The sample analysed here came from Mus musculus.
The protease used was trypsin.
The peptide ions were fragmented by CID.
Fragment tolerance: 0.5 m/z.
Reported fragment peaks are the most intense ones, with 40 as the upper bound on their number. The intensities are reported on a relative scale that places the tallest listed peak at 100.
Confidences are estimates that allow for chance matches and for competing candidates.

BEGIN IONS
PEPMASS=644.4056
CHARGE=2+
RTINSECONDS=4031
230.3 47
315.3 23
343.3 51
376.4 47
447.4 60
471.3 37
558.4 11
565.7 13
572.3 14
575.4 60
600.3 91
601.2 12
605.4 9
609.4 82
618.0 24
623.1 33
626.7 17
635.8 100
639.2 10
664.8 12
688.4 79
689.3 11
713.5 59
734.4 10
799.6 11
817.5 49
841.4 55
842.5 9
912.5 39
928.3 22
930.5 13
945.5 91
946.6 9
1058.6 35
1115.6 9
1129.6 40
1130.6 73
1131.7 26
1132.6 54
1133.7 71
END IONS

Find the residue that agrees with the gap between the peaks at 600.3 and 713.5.
The peaks are 113.2 apart, matching leucine or isoleucine (L/I) with residue mass 113.1.

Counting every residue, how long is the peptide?
7 residues.

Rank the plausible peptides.
1. [TMT6plex]-LQELQAK[TMT6plex] (firm)

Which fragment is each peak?
315.3 a1 | 343.3 b1 | 376.4 y1 | 447.4 y2 | 471.3 b2 | 558.4 y3-NH3 | 572.3 a3 | 575.4 y3 | 600.3 b3 | 601.2 b3 M+1 | 688.4 y4 | 689.3 y4 M+1 | 713.5 b4 | 817.5 y5 | 841.4 b5 | 842.5 b5 M+1 | 912.5 b6 | 945.5 y6 | 946.6 y6 M+1

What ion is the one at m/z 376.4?
The peak at m/z 376.4 comes from y1, that is, the last residue (K), charge 1+.